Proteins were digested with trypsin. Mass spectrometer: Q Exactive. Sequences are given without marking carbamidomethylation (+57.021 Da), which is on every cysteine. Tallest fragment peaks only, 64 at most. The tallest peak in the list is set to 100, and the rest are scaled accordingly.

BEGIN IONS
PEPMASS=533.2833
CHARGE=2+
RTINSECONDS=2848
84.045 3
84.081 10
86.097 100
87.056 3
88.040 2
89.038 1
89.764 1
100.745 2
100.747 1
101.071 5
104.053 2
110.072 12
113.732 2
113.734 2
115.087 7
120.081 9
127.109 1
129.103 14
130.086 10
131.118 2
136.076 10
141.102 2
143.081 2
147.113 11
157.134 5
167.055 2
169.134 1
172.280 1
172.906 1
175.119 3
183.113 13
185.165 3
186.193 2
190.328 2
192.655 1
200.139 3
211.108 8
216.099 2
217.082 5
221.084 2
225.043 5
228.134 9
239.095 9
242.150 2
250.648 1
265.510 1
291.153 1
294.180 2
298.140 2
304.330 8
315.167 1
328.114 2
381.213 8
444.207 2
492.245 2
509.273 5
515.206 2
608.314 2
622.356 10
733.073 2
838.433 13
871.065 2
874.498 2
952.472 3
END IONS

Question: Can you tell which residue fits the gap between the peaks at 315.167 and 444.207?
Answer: Between the peaks lies a gap of 129.040, matching glutamate (E), for which the residue mass is 129.043.

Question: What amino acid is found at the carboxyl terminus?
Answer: Lysine (K)

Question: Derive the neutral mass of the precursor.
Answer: 1064.552 Da, where the mass equals 2 times (m/z − 1.00728).

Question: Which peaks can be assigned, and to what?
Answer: 147.113 is y1 +K; 294.180 is y2 +F; 381.213 is y3 +S; 509.273 is y4 +Q; 622.356 is y5 +I; 838.433 is y7 +SE; 952.472 is y8 +N; 228.134 is b2 +LN; 315.167 is b3 +S; 444.207 is b4 +E; 129.103 is y1-H2O; 130.086 is y1-NH3; 492.245 is y4-NH3; 211.108 is b2-NH3; 298.140 is b3-NH3; 200.139 is a2; 216.099 is QS internal; 217.082 is SE internal; 242.150 is IQ internal; 84.045 is imm. E-H2O; 84.081 is imm. K-NH3; 86.097 is imm. L/I; 87.056 is imm. N; 101.071 is imm. Q; 120.081 is imm. F

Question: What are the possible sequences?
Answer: LNSEIQSFK (confidence 0.99)

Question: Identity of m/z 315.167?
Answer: The signal at m/z 315.167 is annotated b3: the first 3 residues (LNS), charge 1+.

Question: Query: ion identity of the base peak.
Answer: Peak at m/z 86.097, assigned imm. L/I: the immonium ion of leucine or isoleucine.

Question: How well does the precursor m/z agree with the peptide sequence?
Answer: Expected m/z 533.2824; deviation +1.7 ppm.